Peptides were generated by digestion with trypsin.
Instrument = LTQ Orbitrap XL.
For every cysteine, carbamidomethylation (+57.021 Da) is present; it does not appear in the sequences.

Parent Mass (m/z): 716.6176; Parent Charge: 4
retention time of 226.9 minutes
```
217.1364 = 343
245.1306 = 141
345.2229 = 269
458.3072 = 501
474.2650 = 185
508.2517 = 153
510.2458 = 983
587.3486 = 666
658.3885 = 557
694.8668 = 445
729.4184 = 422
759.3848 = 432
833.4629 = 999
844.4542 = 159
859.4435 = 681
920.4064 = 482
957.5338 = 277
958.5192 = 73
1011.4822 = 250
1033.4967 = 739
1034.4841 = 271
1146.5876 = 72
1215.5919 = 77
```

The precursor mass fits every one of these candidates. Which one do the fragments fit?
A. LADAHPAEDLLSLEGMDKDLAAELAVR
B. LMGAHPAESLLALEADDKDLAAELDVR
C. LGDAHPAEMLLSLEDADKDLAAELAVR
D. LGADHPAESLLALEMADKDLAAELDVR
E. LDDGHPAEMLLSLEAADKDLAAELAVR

Candidate A. Matching the b and y ions to the spectrum gives 14 for A, 2 for B, 7 for C, 0 for D and 7 for E.

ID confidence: firm
Assigned peaks:
345.22,y3
458.31,y4
587.35,y5
658.39,y6
729.42,y7
957.53,y9
694.87,y13 2+
759.38,y14 2+
859.44,y16 2+
508.25,b5
920.41,b9
1033.50,b10
1146.59,b11
1011.48,b19 2+
1215.59,b12-H2O